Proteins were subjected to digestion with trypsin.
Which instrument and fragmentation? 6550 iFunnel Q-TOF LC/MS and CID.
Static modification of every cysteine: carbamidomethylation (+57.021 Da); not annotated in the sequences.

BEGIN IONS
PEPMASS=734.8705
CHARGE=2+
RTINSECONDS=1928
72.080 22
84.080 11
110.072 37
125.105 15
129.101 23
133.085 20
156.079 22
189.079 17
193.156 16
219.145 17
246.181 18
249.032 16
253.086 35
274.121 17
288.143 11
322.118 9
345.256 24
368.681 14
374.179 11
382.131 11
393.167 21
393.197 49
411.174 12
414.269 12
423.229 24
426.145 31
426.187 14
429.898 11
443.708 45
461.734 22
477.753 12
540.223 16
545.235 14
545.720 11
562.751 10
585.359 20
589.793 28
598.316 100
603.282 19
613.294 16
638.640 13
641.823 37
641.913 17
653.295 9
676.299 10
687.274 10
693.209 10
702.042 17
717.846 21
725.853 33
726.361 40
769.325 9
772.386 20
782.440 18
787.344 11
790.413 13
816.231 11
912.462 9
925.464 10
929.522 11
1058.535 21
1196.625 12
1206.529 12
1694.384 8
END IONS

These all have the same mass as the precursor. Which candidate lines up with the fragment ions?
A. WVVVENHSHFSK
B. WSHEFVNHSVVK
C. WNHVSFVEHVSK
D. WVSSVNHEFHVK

The answer is WSHEFVNHSVVK, option B. Matched b and y fragment ions: 1 for A, 10 for B, 2 for C and 2 for D.

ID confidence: 99%
Fragment ions:
72.080	imm V
84.080	imm K-NH3
110.072	imm H
129.101	y1-H2O
246.181	y2
274.121	b2
345.256	y3
393.167	b3-H2O
411.174	b3
414.269	y4-H2O
540.223	b4
562.751	b9++
589.793	y10-NH3++
598.316	y10++
603.282	b10-H2O++
641.823	y11++
653.295	b11-NH3++
725.853	precursor-H2O++
726.361	precursor-NH3++
782.440	y7
929.522	y8
1206.529	b10-NH3